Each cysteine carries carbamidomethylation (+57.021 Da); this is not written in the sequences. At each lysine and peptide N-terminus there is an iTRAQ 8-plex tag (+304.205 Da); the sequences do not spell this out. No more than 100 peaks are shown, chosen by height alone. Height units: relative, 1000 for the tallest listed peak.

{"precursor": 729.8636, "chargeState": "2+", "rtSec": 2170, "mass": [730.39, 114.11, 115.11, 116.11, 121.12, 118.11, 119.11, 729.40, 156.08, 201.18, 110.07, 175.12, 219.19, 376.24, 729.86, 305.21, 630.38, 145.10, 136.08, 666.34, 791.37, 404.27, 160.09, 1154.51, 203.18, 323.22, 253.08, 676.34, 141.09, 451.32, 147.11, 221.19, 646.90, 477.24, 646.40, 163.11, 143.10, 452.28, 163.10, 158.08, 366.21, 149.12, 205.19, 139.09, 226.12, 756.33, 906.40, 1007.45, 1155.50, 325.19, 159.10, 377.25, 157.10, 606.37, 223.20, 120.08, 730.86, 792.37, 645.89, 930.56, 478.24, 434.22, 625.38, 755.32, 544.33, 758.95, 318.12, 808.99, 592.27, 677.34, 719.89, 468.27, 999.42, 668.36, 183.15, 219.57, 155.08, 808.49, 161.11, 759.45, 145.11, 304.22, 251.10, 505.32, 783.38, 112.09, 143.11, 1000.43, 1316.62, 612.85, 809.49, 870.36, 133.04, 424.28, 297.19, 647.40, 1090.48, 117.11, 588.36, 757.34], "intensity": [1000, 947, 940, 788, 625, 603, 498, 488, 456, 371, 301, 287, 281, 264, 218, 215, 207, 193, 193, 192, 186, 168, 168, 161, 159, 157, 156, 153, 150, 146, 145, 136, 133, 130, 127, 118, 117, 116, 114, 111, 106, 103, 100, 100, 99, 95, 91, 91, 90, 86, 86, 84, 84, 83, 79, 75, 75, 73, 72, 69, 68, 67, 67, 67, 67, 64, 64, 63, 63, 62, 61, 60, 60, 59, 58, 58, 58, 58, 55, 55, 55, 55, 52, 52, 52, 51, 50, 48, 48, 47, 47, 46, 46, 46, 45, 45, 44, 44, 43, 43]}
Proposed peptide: FTN(+0.98)DLEVCR [0.90]
Elemental formula: C55[13C]7H99N16[15N]O21S | Precursor error: -0.1 ppm | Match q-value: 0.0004 | Measured neutral mass: 1457.713 Da | Residues whose order the peaks leave open: L5-E6, V7-C8
Fragment ions: 112.09 is immonium R-17, 114.11 is reporter ion, 115.11 is reporter ion, 116.11 is reporter ion, 117.11 is reporter ion, 118.11 is reporter ion, 119.11 is reporter ion, 121.12 is reporter ion, 133.04 is immonium C(cam), 175.12 is y1, 318.12 is y2-17, 424.28 is a1, 434.22 is y3, 452.28 is b1, 668.36 is b3, 676.34 is y5, 677.34 is y5 isotope, 729.86 is p(2+), 783.38 is b4, 791.37 is y6, 792.37 is y6 isotope, 906.40 is y7, 1007.45 is y8

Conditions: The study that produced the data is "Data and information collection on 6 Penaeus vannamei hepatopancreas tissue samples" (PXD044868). Sample from Penaeus vannamei. Experimental condition: material: hepatopancreas; treatment: white spot syndrome virus infection; time: 12 h post infection. Protease: trypsin. For these measurements the instrument was Q Exactive HF.